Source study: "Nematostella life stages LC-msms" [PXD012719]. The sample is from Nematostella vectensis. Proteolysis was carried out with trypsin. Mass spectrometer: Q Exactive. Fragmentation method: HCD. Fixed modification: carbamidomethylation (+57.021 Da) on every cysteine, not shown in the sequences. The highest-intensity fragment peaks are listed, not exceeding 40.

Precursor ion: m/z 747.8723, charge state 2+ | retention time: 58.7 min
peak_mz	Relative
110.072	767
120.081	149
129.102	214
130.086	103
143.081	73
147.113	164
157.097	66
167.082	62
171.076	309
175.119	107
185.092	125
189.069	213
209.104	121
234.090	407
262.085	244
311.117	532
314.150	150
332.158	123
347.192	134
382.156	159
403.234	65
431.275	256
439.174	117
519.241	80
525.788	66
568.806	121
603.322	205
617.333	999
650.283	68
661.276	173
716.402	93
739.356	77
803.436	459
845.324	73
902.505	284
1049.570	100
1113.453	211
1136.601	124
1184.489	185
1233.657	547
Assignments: F immonium 120.081; internal PS-CO 157.097; internal PS-H2O 167.082; y1 175.119; internal PS 185.092; a2 234.090; b2 262.085; internal PSF-H2O 314.150; internal PSF 332.158; y3 431.275; y10 2+ 568.806; y5 603.322; y11 2+ 617.333; y6 716.402; precursor-NH3 2+ 739.356; y7 803.436; y8 902.505; y9 1049.570; y10 1136.601; y11 1233.657
Top hit: CTPSFVSLGDKQR
Probability: 99%
Also possible: none found
Mods: only the fixed ones | Molecular formula: C63H103N19O21S | Intensity explained: 55% | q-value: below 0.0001 | Source protein: Uncharacterized protein (NEMVEDRAFT_v1g233881, A7RFJ9) | Neutral mass: 1493.730 Da | Order not fixed by the main ion series: C1-T2, G9-D10, K11-Q12